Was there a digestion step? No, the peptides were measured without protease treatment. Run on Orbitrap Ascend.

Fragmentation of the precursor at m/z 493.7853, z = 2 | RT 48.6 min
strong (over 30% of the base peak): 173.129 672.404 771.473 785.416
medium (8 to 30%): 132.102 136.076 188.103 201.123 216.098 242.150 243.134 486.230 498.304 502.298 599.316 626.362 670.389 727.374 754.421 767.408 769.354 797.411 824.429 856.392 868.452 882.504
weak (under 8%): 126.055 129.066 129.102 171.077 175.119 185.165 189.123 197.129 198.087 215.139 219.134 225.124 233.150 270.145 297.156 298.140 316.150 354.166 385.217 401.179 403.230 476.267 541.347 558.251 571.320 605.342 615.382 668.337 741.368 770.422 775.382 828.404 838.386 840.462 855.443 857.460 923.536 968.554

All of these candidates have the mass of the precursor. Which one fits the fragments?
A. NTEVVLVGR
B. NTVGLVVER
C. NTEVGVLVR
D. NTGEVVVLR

Candidate B: NTVGLVVER. b and y ions matched to peaks: 3 for A, 7 for B, 3 for C and 3 for D.

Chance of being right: 99%
Fragment assignments: y1 = 175.119, y3 = 403.230, y4 = 502.298, y5 = 615.382, y6 = 672.404, y7 = 771.473, b2 = 216.098, y3-18 = 385.217, b2-18 = 198.087, b3-18 = 297.156, b3-17 = 298.140, a2 = 188.103